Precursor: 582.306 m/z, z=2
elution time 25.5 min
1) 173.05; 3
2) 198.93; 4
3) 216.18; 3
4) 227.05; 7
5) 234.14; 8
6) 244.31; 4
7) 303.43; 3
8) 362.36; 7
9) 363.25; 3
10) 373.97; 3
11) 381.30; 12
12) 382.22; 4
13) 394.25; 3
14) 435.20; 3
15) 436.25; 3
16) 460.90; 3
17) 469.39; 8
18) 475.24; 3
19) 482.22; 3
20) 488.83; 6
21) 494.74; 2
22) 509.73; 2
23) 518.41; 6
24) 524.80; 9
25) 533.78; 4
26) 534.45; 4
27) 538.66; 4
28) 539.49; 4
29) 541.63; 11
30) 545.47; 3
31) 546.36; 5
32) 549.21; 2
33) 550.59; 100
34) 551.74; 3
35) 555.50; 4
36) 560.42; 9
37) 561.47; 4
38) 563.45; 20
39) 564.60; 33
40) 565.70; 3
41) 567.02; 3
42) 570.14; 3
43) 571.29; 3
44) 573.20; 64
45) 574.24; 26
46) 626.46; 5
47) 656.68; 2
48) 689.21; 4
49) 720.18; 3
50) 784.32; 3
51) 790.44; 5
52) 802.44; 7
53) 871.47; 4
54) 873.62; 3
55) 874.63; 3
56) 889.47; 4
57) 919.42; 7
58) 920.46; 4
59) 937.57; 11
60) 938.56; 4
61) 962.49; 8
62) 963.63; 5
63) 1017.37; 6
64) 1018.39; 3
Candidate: PEM(ox)TDLVSKK, 99%
PTMs: oxidation on M3 | Formula: C49H86N12O18S | Bonds covered: 6 of 9 | Neutral mass: 1162.597 Da | Cleavage: one end was not made by the enzyme | Residues the ladder does not order: P1-E2, D5-V7
Annotation:
* 227.05 = b2
* 362.36 = y3
* 373.97 = b3
* 475.24 = b4
* 524.80 = y9-18^2
* 573.20 = p-18^2
* 784.32 = b7-18
* 790.44 = y7
* 802.44 = b7
* 871.47 = b8-18
* 889.47 = b8
* 919.42 = y8-18
* 937.57 = y8
* 938.56 = y8 iso1
* 1017.37 = b9
* 1018.39 = b9 iso1

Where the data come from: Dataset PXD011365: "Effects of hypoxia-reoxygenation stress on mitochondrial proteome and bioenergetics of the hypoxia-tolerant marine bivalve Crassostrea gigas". Sample from Magallana gigas. Recorded for this sample: material: gill mitochondria. Digested with trypsin. Fragmentation = CID. MS2 resolution: low (0.5 m/z tolerance).